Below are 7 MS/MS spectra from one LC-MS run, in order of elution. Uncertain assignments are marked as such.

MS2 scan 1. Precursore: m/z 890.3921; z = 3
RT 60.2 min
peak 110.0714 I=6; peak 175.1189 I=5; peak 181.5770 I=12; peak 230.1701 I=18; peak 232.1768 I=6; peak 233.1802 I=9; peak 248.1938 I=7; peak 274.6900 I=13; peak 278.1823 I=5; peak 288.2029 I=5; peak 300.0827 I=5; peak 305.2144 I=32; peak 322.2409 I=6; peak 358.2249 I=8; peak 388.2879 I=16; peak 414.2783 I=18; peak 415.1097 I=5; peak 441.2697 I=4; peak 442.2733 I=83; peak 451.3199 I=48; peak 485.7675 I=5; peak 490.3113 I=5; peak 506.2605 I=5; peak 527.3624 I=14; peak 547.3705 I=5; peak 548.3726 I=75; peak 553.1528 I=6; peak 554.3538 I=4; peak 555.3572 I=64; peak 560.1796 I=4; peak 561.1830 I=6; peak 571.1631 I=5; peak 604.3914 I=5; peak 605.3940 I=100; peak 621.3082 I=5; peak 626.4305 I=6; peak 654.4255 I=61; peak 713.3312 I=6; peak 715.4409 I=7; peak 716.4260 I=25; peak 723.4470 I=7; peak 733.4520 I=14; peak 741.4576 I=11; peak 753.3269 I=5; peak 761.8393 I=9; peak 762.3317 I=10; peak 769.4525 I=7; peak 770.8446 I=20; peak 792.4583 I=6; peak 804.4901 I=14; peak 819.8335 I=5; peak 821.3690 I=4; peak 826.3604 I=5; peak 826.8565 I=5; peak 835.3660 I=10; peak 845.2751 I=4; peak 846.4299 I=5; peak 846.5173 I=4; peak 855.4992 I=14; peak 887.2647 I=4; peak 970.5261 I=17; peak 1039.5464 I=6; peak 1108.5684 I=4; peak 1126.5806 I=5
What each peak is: 451.3199 is y1 +K[TMTpro], 548.3726 is y2 +P, 274.6900 is y2^2, 605.3940 is y3 +G, 733.4520 is y4 +Q, 804.4901 is y5 +A, 442.2733 is b1 +[TMTpro]-H, 555.3572 is b2 +I, 278.1823 is b2^2, 654.4255 is b3 +V, 741.4576 is b4 +S, 855.4992 is b5 +N, 970.5261 is b6 +D, 485.7675 is b6^2, 715.4409 is y4-H2O, 716.4260 is y4-NH3, 723.4470 is b4-H2O, 1039.5464 is b7-H3PO4, 1126.5806 is b8-H3PO4, 621.3082 is b9-H3PO4^2, 819.8335 is b12-H3PO4^2, 414.2783 is a1, 527.3624 is a2, 626.4305 is a3, 110.0714 is H immonium, 305.2144 is tag ion
Putative IDs: {"[TMTpro]-HIVSNDS[Phospho]SDS[Phospho]DDEAQGPK[TMTpro]": "uncertain, 50%", "[TMTpro]-HIVSNDSS[Phospho]DS[Phospho]DDEAQGPK[TMTpro]": "uncertain, 50%"}
The peaks do not settle the modification site.

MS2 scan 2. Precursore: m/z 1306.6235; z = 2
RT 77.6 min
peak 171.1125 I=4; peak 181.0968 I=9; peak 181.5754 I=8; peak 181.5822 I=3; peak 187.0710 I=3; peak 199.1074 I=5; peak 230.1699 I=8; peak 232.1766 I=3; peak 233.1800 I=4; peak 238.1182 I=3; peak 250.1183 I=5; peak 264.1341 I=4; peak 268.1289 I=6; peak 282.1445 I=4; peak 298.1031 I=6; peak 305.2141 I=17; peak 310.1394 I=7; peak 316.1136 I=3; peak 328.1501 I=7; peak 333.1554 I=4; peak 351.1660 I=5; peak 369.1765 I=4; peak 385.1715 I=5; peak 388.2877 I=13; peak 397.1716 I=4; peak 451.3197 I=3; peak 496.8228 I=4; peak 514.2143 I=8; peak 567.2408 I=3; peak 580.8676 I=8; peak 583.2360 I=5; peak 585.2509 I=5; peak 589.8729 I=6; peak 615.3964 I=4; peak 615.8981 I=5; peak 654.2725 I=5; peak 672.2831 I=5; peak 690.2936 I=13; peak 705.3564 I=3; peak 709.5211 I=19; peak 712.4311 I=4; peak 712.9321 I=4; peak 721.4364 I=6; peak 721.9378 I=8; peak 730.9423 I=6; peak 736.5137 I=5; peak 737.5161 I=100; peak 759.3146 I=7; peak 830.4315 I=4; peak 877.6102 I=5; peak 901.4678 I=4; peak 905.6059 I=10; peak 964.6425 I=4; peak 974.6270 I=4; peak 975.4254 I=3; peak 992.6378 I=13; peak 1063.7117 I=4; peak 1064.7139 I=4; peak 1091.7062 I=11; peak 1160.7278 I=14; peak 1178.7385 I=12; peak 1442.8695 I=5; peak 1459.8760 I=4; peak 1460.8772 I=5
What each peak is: 690.2936 is y7, 737.5161 is b1 +[TMTpro]-K[TMTpro], 905.6059 is b3 +PA, 992.6378 is b4 +S, 1091.7062 is b5 +V, 1178.7385 is b6 +S, 672.2831 is y7-H2O, 759.3146 is y8-H3PO4, 974.6270 is b4-H2O, 1160.7278 is b6-H2O, 1459.8760 is b9-H3PO4, 709.5211 is a1, 877.6102 is a3, 964.6425 is a4, 1063.7117 is a5, 171.1125 is internal PT-CO, 181.0968 is internal PT-H2O, 187.0710 is internal EG, 199.1074 is internal PT, 298.1031 is internal EGE-H2O, 310.1394 is internal PTE-H2O, 316.1136 is internal EGE, 328.1501 is internal PTE, 385.1715 is internal PTEG, 514.2143 is internal PTEGE, 585.2509 is internal PTEGEA, 305.2141 is tag ion, 1064.7139 is a5 M+1, 1460.8772 is b9-H3PO4 M+1
Putative IDs: {"[TMTpro]-K[TMTpro]PASVSPTT[Phospho]PTS[Phospho]PTEGEAS": "favoured, 65%", "[TMTpro]-K[TMTpro]PASVSPT[Phospho]TPTS[Phospho]PTEGEAS": "outside chance, 15%"}
The peaks do not settle the modification site.

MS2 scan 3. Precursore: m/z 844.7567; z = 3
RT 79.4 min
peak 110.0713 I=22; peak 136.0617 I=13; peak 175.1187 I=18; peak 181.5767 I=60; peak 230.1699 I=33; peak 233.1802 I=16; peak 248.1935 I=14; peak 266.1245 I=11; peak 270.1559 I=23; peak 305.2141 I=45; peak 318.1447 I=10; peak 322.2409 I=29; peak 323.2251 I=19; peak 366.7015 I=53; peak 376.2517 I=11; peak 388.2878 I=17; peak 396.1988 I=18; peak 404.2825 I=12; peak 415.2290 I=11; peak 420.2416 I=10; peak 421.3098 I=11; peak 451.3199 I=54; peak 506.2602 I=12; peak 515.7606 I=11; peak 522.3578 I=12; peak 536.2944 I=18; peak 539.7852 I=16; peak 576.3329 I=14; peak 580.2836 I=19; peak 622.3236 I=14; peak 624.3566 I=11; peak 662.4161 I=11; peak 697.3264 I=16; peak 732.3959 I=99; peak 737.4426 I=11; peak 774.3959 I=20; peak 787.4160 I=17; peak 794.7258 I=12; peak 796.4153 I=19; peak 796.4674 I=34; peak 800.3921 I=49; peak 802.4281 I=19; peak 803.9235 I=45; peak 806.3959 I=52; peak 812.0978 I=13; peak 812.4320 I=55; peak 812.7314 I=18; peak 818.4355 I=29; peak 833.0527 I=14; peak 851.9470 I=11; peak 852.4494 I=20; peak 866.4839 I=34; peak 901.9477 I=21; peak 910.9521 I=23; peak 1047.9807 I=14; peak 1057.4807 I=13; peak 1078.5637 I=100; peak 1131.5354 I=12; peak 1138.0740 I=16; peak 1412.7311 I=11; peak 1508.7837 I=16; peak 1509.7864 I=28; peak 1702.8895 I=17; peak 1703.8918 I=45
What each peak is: 175.1187 is y1 +R, 624.3566 is y5, 737.4426 is y6 +L, 866.4839 is y7 +E, 1078.5637 is y9 +PD, 539.7852 is y9^2, 1508.7837 is y13, 1702.8895 is y15 +PP, 851.9470 is y15^2, 420.2416 is b1 +[TMTpro]-D, 732.3959 is b4-H3PO4, 366.7015 is b4-H3PO4^2, 415.2290 is b5-H3PO4^2, 622.3236 is b9-H3PO4^2, 812.0978 is precursor-H3PO4^3, 318.1447 is internal PGY, 110.0713 is H immonium, 305.2141 is tag ion, 852.4494 is y15^2 M+1, 1509.7864 is y13 M+1
Putative IDs: {"[TMTpro]-DRSS[Phospho]PPPGYIPDELHQIAR": "probable, 95%"}

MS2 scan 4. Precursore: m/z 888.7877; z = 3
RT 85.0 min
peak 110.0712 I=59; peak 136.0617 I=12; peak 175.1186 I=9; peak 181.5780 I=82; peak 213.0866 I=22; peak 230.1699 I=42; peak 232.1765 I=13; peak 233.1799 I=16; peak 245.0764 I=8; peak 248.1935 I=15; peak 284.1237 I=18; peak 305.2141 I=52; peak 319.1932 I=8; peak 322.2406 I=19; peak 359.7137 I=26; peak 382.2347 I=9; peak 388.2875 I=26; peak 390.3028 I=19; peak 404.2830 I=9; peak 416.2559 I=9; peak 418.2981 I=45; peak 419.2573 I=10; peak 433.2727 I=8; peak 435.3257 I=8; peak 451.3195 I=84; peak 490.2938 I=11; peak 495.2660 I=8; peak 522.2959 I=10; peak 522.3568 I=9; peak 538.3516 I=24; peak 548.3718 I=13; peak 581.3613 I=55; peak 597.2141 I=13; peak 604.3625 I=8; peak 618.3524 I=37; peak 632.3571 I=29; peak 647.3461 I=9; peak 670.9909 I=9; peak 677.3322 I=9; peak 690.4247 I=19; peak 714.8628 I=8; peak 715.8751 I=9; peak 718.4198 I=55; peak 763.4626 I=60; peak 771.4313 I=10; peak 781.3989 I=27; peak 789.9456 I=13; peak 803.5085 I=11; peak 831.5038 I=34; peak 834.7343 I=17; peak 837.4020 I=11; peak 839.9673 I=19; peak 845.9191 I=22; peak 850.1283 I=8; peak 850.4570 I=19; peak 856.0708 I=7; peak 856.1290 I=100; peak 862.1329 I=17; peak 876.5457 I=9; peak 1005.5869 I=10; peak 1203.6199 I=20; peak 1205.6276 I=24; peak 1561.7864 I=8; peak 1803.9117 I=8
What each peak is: 451.3195 is y1 +K[TMTpro], 538.3516 is y2 +S, 763.4626 is y4 +PQ, 382.2347 is y4^2, 876.5457 is y5 +I, 1005.5869 is y6 +E, 419.2573 is b1 +[TMTpro]-N, 490.2938 is b2 +A, 618.3524 is b3 +Q, 1561.7864 is b11-H3PO4, 781.3989 is b11-H3PO4^2, 845.9191 is b12-H3PO4^2, 1803.9117 is b13-H3PO4, 856.1290 is precursor-H3PO4^3, 305.2141 is tag ion
Putative IDs: {"[TMTpro]-NAQPT[Phospho]ESRIYDEIPQSK[TMTpro]": "uncertain, 55%", "[TMTpro]-NAQPTES[Phospho]RIYDEIPQSK[TMTpro]": "uncertain, 45%"}
The peaks do not settle the modification site.

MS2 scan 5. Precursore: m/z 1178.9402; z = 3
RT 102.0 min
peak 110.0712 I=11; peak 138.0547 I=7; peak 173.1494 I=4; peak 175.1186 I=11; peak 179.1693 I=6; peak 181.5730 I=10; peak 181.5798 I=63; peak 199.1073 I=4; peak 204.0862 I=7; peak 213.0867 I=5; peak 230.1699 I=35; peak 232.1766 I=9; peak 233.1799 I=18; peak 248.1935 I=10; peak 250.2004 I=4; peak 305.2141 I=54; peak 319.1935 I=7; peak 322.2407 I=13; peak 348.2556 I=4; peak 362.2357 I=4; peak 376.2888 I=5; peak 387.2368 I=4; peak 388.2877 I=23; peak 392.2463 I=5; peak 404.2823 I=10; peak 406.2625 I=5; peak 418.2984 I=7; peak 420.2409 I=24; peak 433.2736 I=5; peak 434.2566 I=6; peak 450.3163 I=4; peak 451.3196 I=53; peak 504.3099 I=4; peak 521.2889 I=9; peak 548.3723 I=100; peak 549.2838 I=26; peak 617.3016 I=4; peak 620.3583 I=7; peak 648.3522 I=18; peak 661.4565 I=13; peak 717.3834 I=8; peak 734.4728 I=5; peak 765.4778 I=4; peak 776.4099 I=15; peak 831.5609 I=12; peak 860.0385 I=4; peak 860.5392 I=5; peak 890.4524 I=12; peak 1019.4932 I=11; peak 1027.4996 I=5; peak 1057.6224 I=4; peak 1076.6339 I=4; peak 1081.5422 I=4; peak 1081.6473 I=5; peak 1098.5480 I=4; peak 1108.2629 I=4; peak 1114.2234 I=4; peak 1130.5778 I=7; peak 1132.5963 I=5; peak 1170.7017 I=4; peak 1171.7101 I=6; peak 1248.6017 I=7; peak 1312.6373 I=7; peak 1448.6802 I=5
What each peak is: 451.3196 is y1 +K[TMTpro], 548.3723 is y2 +P, 661.4565 is y3 +L, 831.5609 is y5 +GL, 420.2409 is b1 +[TMTpro]-D, 549.2838 is b2 +E, 648.3522 is b3 +V, 776.4099 is b4 +Q, 890.4524 is b5 +N, 1019.4932 is b6 +E, 1248.6017 is b9 +GTA, 1448.6802 is b11 +AE, 1057.6224 is y7-H2O, 392.2463 is a1, 521.2889 is a2, 620.3583 is a3, 305.2141 is tag ion
Putative IDs: {"[TMTpro]-DEVQNEGTAAESDS[Phospho]PLK[TMTpro]EDGLLPK[TMTpro]": "favoured, 70%", "[TMTpro]-DEVQNEGTAAES[Phospho]DSPLK[TMTpro]EDGLLPK[TMTpro]": "outside chance, 25%"}
The peaks do not settle the modification site.

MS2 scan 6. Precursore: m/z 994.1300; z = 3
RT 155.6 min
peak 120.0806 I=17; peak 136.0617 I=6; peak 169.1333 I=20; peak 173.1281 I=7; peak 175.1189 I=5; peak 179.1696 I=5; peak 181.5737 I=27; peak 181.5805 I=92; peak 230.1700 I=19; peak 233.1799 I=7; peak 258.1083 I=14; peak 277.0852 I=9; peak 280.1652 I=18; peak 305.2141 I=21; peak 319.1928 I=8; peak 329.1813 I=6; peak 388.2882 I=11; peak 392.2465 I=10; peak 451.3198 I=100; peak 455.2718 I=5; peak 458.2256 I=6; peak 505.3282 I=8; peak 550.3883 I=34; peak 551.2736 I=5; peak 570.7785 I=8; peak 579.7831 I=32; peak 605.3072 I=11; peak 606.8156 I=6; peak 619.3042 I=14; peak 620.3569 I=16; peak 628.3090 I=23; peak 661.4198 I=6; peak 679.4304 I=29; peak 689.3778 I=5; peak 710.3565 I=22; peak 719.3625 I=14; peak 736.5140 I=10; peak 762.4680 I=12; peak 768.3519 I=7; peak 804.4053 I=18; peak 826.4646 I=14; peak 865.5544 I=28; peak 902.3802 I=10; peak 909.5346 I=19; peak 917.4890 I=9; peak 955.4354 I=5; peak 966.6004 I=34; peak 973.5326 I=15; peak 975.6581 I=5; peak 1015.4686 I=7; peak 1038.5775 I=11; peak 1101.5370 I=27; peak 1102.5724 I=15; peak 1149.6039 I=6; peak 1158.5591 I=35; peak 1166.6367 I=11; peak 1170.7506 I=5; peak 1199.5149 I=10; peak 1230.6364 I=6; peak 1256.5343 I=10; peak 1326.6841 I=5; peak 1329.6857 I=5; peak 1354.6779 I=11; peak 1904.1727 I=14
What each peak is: 451.3198 is y1 +K[TMTpro], 550.3883 is y2 +V, 679.4304 is y3 +E, 826.4646 is y4 +M[Oxidation], 973.5326 is y5 +F, 1102.5724 is y6 +E, 1230.6364 is y7 +Q, 392.2465 is b1 +[TMTpro]-S, 505.3282 is b2 +L, 620.3569 is b3 +D, 902.3802 is b5 +S[Phospho]D, 1015.4686 is b6 +L, 661.4198 is y3-H2O, 762.4680 is y4-CH4SO, 909.5346 is y5-CH4SO, 1038.5775 is y6-CH4SO, 1166.6367 is y7-CH4SO, 606.8156 is y7-H2O^2, 689.3778 is b4-H3PO4, 804.4053 is b5-H3PO4, 917.4890 is b6-H3PO4, 1199.5149 is b8-H3PO4, 1256.5343 is b9-H3PO4, 329.1813 is internal TVQ, 458.2256 is internal TVQE, 120.0806 is F immonium, 305.2141 is tag ion
Putative IDs: {"[TMTpro]-SLDS[Phospho]DLS[Phospho]DGPVTVQEFM[Oxidation]EVK[TMTpro]": "secure, 98%"}

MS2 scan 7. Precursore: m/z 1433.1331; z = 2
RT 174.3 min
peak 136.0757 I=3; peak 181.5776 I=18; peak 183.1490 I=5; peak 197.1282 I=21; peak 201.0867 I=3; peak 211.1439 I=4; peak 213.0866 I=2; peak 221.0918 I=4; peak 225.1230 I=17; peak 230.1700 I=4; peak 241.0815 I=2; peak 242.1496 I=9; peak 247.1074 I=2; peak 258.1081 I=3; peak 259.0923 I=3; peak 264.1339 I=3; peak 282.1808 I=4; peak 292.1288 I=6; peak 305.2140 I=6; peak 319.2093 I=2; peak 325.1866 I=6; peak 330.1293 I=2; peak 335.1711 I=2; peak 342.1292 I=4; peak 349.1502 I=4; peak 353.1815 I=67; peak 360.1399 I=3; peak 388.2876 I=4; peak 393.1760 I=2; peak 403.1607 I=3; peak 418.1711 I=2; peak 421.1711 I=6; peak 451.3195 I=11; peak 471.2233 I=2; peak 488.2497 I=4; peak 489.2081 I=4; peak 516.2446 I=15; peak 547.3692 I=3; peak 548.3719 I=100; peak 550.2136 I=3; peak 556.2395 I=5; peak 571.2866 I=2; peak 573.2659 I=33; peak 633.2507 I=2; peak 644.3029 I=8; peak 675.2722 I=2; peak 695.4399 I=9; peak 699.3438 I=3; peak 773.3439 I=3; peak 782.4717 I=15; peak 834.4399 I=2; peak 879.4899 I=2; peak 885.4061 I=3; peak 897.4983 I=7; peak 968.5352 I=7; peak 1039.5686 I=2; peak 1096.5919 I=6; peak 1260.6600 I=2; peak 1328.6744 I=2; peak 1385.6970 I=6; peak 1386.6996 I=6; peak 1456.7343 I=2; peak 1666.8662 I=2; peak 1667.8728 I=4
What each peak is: 451.3195 is y1 +K[TMTpro], 548.3719 is y2 +P, 695.4399 is y3 +F, 782.4717 is y4 +S, 897.4983 is y5 +D, 968.5352 is y6 +A, 1039.5686 is y7 +A, 1096.5919 is y8 +G, 879.4899 is y5-H2O, 1328.6744 is y10-H3PO4, 1385.6970 is y11-H3PO4, 1456.7343 is y12-H3PO4, 1666.8662 is y14-H3PO4, 225.1230 is b2-H3PO4, 353.1815 is b3-H3PO4, 516.2446 is b4-H3PO4, 573.2659 is b5-H3PO4, 644.3029 is b6-H3PO4, 773.3439 is b7-H3PO4, 183.1490 is internal PL-CO, 201.0867 is internal AE, 211.1439 is internal PL, 221.0918 is internal YG, 241.0815 is internal EE-H2O, 242.1496 is internal LQ, 258.1081 is internal GAE, 259.0923 is internal EE, 264.1339 is internal QY-CO, 282.1808 is internal PLA, 292.1288 is internal QY, 330.1293 is internal AEE, 342.1292 is internal EET-H2O, 349.1502 is internal QYG, 360.1399 is internal EET, 421.1711 is internal YGAE, 136.0757 is Y immonium, 305.2140 is tag ion, 1386.6996 is y11-H3PO4 M+1, 1667.8728 is y14-H3PO4 M+1
Putative IDs: {"[Acetyl]-S[Phospho]LQYGAEETPLAGS[Phospho]YGAADSFPK[TMTpro]": "secure, 99%"}

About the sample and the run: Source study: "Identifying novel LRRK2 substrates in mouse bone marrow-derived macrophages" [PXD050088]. Source species: Mus musculus. Sample conditions: material: bone marrow-derived macrophages. Proteins were subjected to digestion with trypsin. The instrument was Orbitrap Eclipse, and the fragmentation method was HCD.